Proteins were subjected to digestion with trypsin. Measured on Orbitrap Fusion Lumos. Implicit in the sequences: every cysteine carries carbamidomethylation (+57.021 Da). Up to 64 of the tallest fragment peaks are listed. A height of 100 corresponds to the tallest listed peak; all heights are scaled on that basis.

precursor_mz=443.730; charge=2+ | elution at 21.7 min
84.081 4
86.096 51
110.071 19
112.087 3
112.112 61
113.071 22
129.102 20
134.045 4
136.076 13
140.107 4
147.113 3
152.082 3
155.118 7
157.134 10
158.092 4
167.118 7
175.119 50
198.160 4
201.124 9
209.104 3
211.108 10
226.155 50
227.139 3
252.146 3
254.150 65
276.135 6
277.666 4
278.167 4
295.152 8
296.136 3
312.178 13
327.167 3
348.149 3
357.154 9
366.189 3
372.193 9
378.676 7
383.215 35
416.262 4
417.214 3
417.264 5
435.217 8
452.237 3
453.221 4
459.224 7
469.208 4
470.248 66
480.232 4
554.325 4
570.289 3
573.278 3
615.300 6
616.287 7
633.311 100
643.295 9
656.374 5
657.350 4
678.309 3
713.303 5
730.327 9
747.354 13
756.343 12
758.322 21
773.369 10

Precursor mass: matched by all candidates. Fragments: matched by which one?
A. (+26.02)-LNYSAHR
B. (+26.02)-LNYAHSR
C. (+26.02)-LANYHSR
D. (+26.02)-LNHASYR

Answer: A ((+26.02)-LNYSAHR).

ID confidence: high
Explained peaks: 86.096: imm. L/I | 110.071: imm. H | 112.087: imm. R-NH3 | 112.112: a_1 | 136.076: imm. Y | 140.107: b_1 | 158.092: y_1-NH3 | 175.119: y_1 | 209.104: internal AH | 226.155: a_2 | 254.150: b_2 | 295.152: y_2-NH3 | 296.136: internal SAH | 312.178: y_2 | 366.189: y_3-NH3 | 383.215: y_3 | 417.214: b_3 | 435.217: prec-NH3 2+ | 452.237: y_4-H2O | 453.221: y_4-NH3 | 470.248: y_4 | 615.300: y_5-H2O | 616.287: y_5-NH3 | 633.311: y_5 | 730.327: y_6-NH3 | 747.354: y_6